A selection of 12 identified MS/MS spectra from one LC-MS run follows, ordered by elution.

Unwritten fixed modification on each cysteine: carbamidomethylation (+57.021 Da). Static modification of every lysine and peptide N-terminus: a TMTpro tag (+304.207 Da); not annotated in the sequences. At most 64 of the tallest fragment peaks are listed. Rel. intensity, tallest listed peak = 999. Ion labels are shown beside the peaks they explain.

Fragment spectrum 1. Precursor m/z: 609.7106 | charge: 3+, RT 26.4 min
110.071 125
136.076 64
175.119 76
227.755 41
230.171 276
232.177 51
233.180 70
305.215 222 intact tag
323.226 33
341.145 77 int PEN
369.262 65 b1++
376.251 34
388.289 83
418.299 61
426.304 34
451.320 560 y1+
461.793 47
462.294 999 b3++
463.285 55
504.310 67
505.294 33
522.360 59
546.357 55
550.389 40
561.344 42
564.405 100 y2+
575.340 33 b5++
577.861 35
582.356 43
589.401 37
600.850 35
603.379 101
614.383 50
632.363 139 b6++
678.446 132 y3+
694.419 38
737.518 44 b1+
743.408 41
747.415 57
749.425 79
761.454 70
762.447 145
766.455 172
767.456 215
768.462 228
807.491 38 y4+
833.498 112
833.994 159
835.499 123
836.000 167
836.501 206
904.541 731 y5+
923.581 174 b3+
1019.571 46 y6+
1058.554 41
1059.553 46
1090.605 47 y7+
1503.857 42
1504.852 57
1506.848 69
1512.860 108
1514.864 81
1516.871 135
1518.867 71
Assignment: KADPENIK
Confidence: secure, 99%
Formula: C63[13C]21H142N14[15N]6O23
Protein: Telomere-associated protein RIF1 (RIF1, Q5UIP0)
Residues: 1505-1512
Organism: Homo sapiens
Observed mass: 1826.110 Da

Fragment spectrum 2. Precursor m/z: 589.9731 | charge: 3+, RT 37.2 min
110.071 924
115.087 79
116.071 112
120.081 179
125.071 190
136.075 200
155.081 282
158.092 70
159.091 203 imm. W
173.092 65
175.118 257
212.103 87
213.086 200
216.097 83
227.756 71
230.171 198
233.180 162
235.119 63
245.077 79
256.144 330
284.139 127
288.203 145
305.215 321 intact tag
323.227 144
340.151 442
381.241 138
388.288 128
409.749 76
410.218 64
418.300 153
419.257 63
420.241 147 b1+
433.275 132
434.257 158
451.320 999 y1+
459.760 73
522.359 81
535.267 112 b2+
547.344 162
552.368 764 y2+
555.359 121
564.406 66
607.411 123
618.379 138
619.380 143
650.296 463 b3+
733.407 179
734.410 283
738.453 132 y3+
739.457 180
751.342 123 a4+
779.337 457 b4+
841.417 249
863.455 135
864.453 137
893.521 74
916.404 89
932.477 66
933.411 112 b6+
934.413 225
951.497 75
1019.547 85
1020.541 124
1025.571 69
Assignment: DDDEPGPWTK
Confidence: secure, 99%
Formula: C66[13C]14H120N14[15N]4O26
Protein: E3 ubiquitin-protein ligase UHRF1 (UHRF1, Q96T88)
Residues: 583-592
Organism: Homo sapiens
Observed mass: 1766.897 Da

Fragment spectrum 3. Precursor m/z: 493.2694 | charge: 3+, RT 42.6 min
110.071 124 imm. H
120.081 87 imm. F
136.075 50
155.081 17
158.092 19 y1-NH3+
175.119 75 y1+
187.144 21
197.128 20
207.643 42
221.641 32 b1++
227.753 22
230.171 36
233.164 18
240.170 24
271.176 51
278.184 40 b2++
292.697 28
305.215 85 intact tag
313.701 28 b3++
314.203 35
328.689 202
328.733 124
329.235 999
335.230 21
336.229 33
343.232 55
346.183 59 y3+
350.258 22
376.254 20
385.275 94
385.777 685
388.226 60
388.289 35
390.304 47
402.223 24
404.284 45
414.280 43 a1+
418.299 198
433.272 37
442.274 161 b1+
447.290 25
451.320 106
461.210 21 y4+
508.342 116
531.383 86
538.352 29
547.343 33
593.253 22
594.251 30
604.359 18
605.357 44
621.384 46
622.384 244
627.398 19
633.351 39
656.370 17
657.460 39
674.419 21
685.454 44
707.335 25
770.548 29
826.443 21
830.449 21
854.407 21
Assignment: HIAFIMDGNR
Confidence: probable, 90%
Formula: C59[13C]7H105N17[15N]2O17S
Protein: Dehydrodolichyl diphosphate synthase complex subunit DHDDS (DHDDS, Q86SQ9)
Residues: 28-37
Organism: Homo sapiens
Observed mass: 1476.786 Da

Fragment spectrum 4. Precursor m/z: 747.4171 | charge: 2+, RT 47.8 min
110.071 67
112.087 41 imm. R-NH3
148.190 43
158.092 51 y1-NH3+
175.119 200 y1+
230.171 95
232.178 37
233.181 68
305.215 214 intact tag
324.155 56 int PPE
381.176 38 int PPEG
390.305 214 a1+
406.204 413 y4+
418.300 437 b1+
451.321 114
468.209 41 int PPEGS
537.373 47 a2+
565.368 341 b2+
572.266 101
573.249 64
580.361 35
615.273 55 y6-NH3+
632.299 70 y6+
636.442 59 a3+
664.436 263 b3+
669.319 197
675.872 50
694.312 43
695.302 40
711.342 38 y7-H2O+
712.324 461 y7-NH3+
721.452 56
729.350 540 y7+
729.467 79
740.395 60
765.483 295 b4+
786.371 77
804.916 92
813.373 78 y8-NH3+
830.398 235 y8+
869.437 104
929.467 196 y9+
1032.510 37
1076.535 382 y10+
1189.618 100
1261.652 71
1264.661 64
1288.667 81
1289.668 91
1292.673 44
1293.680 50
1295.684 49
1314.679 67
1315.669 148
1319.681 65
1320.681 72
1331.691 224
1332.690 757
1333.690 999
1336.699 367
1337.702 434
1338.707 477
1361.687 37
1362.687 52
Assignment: LFVTPPEGSSR
Confidence: secure, 99%
Formula: C61[13C]7H109N15[15N]2O20
Protein: Ensconsin (MAP7, Q14244)
Residues: 274-284
Organism: Homo sapiens
Observed mass: 1492.820 Da

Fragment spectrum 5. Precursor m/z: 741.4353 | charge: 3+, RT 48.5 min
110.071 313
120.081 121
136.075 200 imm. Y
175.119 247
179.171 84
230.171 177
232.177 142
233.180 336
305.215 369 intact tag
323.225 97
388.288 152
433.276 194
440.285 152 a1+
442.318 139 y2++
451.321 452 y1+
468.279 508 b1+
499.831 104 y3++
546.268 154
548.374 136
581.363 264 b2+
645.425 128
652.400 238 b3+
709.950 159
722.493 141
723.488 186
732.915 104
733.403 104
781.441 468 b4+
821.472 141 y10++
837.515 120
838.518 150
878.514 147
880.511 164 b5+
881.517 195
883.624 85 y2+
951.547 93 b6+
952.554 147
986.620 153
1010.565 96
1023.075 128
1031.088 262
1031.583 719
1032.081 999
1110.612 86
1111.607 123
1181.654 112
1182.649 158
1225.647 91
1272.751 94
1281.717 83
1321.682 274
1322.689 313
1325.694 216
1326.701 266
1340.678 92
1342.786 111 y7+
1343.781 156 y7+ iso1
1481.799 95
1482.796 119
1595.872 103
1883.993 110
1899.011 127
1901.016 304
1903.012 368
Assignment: YLAEVATGDDKK
Confidence: secure, 99%
Formula: C81[13C]21H167N17[15N]6O30
Protein: 14-3-3 protein sigma (SFN, P31947)
Residues: 130-141
Organism: Homo sapiens
Observed mass: 2221.284 Da

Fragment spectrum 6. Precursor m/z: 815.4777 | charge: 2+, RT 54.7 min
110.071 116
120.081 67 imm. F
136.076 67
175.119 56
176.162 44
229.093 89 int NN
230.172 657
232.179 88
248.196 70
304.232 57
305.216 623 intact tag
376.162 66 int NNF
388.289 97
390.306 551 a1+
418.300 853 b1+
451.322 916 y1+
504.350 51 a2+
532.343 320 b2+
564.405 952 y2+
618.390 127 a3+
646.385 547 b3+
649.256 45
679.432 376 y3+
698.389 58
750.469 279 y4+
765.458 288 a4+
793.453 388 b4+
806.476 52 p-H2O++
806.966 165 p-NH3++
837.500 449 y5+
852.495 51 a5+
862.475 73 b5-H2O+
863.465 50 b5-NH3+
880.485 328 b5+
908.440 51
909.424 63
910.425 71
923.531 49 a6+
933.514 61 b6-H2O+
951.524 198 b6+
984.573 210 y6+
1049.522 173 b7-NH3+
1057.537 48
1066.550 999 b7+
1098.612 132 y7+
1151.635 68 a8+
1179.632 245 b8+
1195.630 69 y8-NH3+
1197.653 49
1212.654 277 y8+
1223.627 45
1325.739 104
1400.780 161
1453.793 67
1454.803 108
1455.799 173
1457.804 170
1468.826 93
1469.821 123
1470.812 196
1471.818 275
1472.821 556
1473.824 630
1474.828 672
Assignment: INNFSADIK
Confidence: secure, 99%
Formula: C61[13C]14H122N14[15N]4O21
Protein: Plastin-3 (PLS3, P13797)
Residues: 289-297
Organism: Homo sapiens
Observed mass: 1628.941 Da

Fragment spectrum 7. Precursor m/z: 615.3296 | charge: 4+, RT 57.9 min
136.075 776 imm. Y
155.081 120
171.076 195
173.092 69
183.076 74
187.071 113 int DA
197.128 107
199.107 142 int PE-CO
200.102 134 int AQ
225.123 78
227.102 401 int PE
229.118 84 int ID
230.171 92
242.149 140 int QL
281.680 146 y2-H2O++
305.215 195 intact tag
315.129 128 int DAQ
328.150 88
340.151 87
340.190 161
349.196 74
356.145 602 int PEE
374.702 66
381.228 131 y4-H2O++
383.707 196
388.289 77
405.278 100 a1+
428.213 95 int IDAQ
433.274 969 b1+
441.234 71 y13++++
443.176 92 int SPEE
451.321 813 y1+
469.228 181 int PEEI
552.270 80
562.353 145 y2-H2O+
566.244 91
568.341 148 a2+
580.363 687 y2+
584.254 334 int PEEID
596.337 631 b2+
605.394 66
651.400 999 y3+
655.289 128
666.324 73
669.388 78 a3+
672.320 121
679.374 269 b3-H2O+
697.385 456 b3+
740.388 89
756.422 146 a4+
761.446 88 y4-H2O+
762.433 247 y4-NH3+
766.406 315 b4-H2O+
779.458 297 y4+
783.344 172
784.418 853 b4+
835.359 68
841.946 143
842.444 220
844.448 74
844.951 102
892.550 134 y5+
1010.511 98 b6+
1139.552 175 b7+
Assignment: QYTSPEEIDAQLQAEK
Confidence: secure, 99%
Formula: C95[13C]14H174N22[15N]4O37
Protein: 28 kDa heat- and acid-stable phosphoprotein (PDAP1, Q13442)
Residues: 16-31
Organism: Homo sapiens
Observed mass: 2457.289 Da

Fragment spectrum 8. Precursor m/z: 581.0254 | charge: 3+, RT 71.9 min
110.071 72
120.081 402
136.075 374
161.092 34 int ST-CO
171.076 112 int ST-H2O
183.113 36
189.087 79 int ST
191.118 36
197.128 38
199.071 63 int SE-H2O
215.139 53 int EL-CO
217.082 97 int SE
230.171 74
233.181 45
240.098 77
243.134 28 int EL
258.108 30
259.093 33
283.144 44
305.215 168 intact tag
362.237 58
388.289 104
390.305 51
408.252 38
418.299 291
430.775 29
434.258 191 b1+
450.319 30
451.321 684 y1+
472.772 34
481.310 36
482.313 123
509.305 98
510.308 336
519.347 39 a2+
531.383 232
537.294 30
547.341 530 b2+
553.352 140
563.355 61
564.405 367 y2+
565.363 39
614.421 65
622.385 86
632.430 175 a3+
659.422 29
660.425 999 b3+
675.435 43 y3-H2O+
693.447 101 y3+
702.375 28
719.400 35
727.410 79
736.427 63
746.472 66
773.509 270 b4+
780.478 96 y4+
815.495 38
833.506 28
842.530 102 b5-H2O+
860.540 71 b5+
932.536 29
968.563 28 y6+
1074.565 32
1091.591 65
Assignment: ELLISTSELK
Confidence: secure, 99%
Formula: C66[13C]14H139N13[15N]4O24
Protein: All trans-polyprenyl-diphosphate synthase PDSS1 (PDSS1, Q5T2R2)
Residues: 113-122
Organism: Homo sapiens
Observed mass: 1740.054 Da

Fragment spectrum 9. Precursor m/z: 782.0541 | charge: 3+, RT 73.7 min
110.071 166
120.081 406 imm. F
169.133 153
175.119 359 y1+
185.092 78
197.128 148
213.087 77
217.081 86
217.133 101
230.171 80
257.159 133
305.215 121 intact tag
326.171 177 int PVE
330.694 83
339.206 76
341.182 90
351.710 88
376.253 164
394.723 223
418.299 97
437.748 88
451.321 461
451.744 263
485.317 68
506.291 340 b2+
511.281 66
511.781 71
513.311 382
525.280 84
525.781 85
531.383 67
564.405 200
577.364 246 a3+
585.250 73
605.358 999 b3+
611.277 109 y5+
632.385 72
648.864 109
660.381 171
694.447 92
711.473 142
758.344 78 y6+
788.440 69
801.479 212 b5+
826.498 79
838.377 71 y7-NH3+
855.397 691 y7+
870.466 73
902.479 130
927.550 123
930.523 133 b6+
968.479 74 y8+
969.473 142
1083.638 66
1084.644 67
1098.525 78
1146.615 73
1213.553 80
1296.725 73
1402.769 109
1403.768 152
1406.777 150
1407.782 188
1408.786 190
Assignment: SNVPVETTDEIPFSFSDR
Confidence: probable, 90%
Formula: C97[13C]7H159N23[15N]2O36
Protein: Mucosa-associated lymphoid tissue lymphoma translocation protein 1 (MALT1, Q9UDY8)
Residues: 801-818
Organism: Homo sapiens
Observed mass: 2343.140 Da

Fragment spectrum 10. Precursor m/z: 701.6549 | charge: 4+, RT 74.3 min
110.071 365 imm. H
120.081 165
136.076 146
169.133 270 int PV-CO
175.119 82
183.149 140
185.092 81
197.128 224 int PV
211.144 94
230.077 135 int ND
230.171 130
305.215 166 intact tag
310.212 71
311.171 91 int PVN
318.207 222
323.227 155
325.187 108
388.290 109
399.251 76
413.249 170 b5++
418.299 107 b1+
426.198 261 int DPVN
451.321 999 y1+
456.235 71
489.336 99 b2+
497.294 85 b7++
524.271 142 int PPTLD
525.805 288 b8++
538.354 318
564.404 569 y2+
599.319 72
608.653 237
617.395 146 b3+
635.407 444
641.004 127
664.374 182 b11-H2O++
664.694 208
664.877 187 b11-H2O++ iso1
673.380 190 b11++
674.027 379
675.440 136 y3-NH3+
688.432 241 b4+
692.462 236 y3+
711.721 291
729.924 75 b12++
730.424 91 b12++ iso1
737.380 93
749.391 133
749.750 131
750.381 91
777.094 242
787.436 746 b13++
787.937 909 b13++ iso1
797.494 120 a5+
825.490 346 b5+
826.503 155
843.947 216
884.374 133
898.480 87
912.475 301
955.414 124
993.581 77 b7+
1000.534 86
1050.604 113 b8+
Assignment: LAQAHPAGPPTLDPVNDLQLK
Confidence: secure, 99%
Formula: C114[13C]14H209N29[15N]4O36
Protein: Superkiller complex protein 2 (SKIC2, Q15477)
Residues: 971-991
Organism: Homo sapiens
Observed mass: 2802.590 Da

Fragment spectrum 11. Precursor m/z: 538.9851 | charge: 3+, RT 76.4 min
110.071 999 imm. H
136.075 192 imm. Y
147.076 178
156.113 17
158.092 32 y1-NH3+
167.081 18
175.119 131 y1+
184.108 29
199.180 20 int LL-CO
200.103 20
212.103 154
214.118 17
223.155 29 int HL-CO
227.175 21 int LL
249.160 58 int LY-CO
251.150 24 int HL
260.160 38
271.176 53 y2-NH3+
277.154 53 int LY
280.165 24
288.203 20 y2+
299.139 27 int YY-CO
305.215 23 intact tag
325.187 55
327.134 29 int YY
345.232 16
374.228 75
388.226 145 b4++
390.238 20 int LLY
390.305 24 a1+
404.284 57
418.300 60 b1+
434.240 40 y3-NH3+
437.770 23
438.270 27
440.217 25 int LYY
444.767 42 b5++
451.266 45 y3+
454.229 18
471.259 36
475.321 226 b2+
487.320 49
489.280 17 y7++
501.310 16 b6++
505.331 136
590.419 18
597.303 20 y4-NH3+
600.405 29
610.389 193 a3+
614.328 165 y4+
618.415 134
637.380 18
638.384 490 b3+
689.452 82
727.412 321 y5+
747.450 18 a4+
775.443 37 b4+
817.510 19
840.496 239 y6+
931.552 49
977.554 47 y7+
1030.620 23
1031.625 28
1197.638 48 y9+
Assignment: IGYHLLYYLR
Confidence: secure, 99%
Formula: C73[13C]7H120N16[15N]2O17
Protein: Integrator complex subunit 3 (INTS3, Q68E01)
Residues: 687-696
Organism: Homo sapiens
Observed mass: 1613.933 Da

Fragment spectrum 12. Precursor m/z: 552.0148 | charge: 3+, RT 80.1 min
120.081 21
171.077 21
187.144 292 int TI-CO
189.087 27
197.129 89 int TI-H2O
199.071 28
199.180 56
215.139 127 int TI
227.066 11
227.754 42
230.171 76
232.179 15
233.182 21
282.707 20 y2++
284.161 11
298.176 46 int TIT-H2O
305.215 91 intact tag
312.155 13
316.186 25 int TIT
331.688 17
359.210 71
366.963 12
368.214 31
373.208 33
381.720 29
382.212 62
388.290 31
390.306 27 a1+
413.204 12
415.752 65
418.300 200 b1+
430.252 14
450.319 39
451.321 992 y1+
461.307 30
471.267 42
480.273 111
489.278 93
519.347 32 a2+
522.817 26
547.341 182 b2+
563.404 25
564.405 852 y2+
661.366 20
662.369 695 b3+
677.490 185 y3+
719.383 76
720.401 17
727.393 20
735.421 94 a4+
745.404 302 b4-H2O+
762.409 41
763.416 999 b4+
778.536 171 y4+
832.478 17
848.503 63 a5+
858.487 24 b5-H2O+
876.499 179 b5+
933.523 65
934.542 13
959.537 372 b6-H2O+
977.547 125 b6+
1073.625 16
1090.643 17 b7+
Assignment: LEDTITLIK
Confidence: secure, 99%
Formula: C63[13C]14H134N12[15N]4O22
Protein: Protein arginine N-methyltransferase 3 (PRMT3, O60678)
Residues: 302-310
Organism: Homo sapiens
Observed mass: 1653.023 Da

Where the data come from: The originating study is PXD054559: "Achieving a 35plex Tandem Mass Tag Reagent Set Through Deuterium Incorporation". Origin (species): Homo sapiens. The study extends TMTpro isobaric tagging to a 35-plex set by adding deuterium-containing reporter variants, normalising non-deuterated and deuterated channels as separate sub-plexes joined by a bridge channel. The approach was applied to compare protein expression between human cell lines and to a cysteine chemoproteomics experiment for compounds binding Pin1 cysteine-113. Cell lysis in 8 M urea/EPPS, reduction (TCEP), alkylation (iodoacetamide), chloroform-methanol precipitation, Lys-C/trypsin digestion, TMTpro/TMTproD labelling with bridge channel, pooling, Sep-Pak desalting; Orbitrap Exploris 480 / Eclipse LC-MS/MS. Recorded for this sample: material: cells. Enzyme used for proteolysis: trypsin. Ions fragmented via HCD.